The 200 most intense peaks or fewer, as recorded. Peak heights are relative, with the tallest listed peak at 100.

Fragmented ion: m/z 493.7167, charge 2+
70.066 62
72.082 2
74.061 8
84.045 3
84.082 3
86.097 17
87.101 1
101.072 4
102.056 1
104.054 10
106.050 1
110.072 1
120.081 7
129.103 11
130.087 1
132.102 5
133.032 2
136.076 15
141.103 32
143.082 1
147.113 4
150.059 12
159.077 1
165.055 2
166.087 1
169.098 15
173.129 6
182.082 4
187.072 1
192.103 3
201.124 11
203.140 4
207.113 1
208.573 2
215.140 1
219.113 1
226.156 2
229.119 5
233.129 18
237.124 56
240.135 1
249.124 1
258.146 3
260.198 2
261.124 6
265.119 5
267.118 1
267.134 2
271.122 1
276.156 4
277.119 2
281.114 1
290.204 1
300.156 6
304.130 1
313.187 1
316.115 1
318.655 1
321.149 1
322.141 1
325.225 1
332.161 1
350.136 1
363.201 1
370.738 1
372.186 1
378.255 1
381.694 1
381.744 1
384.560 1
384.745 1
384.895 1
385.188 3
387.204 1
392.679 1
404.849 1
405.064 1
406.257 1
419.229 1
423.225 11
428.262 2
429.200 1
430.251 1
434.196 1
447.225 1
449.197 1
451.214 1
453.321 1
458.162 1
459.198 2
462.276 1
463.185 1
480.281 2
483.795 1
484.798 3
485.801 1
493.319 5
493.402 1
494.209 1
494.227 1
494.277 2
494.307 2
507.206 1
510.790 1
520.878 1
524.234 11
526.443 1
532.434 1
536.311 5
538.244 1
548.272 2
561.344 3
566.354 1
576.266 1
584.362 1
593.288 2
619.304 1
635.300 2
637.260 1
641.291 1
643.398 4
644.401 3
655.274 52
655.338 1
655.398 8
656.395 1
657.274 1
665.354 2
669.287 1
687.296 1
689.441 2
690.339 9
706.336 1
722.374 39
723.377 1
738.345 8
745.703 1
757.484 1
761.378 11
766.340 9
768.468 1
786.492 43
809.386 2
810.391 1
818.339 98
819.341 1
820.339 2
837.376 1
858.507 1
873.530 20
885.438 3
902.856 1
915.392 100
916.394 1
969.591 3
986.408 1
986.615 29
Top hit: APYMRSMM - confident
Mods: none
Molecular formula: C41H67N11O11S3
Theoretical neutral mass: 985.4184 Da
Precursor mass error: +0.5 ppm
Explained intensity: 49%
Peak identities:
  70.066 P immonium
  104.054 M immonium
  136.076 Y immonium
  141.103 a2
  150.059 y1
  169.098 b2
  233.129 internal PY-CO
  261.124 internal PY
  332.161 b3
  449.197 y7-H2O^2+
  451.214 internal YMR
  507.206 y4-NH3
  524.234 y4
  538.244 internal YMRS
  619.304 b5
  635.300 internal PYMRS
  637.260 y5-H2O
  655.274 y5
  706.336 b6
  766.340 internal PYMRSM
  809.386 a7
  810.391 a7 M+1
  818.339 y6
  819.341 y6 M+1
  837.376 b7
  915.392 y7
  916.394 y7 M+1

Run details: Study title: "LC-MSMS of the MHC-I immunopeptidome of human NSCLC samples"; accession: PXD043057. Sample: Homo sapiens. Experimental condition: material: lung tumor tissue; clinical group: non-small cell lung carcinoma; extract: MHC class I immunoprecipitation (W6/32), eluted peptides. Enzyme: none (no digestion step). Instrument used: orbitrap.